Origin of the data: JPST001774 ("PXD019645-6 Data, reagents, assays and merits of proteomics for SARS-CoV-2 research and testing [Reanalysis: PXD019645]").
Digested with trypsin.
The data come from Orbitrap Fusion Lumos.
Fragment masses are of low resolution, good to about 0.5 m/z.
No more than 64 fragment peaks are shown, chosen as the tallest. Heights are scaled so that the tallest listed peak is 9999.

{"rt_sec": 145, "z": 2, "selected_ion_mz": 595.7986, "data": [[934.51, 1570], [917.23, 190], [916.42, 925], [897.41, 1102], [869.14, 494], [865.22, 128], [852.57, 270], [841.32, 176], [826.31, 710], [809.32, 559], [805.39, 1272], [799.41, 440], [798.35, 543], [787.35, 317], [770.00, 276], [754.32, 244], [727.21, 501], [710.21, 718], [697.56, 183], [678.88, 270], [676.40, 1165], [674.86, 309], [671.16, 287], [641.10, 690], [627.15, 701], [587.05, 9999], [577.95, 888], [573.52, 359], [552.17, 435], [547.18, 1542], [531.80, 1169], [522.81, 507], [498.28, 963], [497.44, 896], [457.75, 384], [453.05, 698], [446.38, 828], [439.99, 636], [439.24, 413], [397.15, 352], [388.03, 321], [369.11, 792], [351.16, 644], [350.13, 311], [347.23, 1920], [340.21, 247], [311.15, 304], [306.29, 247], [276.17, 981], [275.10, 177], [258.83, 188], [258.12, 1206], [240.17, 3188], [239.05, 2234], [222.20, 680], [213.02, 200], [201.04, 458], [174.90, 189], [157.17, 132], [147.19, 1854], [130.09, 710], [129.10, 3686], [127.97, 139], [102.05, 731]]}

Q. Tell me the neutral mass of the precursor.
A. Take the m/z, subtract 1.00728, multiply what remains by 2, and you get 1189.583 Da.

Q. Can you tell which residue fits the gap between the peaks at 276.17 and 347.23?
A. The observed gap, 71.06, agrees with the residue mass of alanine (A), 71.04.

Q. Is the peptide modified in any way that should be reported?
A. No modification to report.

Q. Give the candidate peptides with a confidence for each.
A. QKEEETVAEK
Match probability: 0.99
Competing matches: none

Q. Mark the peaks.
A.
* 147.19 = y_1
* 276.17 = y_2
* 347.23 = y_3
* 446.38 = y_4
* 676.40 = y_6
* 805.39 = y_7
* 934.51 = y_8
* 531.80 = y_9++
* 129.10 = y_1-H2O
* 258.12 = y_2-H2O
* 787.35 = y_7-H2O
* 916.42 = y_8-H2O
* 239.05 = b_2-H2O
* 240.17 = b_2-NH3
* 498.28 = b_4-NH3
* 897.41 = b_8-H2O
* 587.05 = precursor-H2O++
* 917.23 = y_8-H2O isotope